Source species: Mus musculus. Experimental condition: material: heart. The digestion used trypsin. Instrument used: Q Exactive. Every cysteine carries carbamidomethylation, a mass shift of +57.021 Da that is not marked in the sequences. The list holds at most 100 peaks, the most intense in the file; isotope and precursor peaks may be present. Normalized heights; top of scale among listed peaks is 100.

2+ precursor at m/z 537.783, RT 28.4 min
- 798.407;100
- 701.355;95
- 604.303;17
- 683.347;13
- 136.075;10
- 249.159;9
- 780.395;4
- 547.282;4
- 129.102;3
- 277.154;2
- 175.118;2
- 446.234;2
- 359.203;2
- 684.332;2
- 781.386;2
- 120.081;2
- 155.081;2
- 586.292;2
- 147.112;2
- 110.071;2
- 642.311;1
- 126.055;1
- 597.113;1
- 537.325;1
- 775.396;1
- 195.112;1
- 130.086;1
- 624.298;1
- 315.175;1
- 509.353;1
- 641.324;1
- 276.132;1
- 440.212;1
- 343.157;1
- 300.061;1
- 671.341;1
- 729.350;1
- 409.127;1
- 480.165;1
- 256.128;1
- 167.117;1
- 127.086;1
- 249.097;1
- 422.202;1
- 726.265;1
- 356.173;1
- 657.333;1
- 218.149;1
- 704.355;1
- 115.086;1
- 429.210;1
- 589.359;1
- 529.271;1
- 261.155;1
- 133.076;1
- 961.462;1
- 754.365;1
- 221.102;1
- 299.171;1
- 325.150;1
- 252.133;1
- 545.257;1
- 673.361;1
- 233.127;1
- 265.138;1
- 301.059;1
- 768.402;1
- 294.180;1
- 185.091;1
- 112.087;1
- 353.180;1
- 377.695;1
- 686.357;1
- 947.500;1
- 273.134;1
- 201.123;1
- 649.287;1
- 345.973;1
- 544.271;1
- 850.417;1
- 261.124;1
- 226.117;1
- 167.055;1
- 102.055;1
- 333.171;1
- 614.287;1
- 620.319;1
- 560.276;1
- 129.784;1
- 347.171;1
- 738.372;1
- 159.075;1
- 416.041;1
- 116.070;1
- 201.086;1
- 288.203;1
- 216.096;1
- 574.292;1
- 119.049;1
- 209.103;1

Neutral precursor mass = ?
Subtract 1.00728 from the m/z and multiply the result by 2: 1073.551 Da.

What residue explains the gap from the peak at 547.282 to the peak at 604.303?
A gap of 57.021 fits glycine (G), residue mass 57.021.

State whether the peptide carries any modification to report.
The answer is no.

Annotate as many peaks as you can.
immonium R-NH3 112.087, internal PG-CO 127.086, immonium Y 136.075, internal PG 155.081, internal GT 159.075, internal PP-CO 167.117, y1 175.118, internal SP 185.091, internal PP 195.112, internal YP-CO 233.127, a2 249.159, internal PPG 252.133, internal PGT 256.128, internal YP 261.124, y5-H2O²⁺ 265.138, b2 277.154, internal PGTS 343.157, internal PPGT 353.180, y3 359.203, y4-NH3 429.210, internal PPGTS 440.212, y4 446.234, precursor-NH3²⁺ 529.271, y5 547.282, y6-H2O 586.292, y6 604.303, y7-H2O 683.347, y7-NH3 684.332, y7 701.355, y8-H2O 780.395, y8-NH3 781.386, y8 798.407, y9 961.462

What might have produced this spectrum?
{"LYPPGTSPSR": "99%"}

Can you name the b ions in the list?
b2.